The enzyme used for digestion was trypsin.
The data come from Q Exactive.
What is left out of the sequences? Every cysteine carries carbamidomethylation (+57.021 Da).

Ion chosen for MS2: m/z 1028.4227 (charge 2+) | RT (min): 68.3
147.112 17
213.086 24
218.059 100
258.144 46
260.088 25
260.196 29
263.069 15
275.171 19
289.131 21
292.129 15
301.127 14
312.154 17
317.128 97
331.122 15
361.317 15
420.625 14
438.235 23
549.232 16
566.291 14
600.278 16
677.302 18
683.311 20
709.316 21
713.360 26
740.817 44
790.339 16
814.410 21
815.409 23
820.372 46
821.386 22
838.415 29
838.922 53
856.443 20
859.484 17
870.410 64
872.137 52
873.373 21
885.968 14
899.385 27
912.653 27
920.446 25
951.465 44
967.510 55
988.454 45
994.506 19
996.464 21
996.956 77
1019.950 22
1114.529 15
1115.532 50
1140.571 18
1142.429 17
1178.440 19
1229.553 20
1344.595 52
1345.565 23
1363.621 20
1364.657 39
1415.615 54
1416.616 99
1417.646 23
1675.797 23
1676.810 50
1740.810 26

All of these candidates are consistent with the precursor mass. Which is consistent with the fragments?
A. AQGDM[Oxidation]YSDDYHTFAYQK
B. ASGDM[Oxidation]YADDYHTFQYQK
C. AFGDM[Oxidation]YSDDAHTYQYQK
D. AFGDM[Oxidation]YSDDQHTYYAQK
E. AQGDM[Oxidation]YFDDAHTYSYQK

Option: B; peptide: ASGDM[Oxidation]YADDYHTFQYQK.

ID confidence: 99%
Fragment annotation:
147.11,y1
275.17,y2
438.24,y3
566.29,y4
713.36,y5
814.41,y6
951.47,y7
1114.53,y8
1229.55,y9
1415.62,y11
331.12,b4
258.14,y2-17
1178.44,b11-64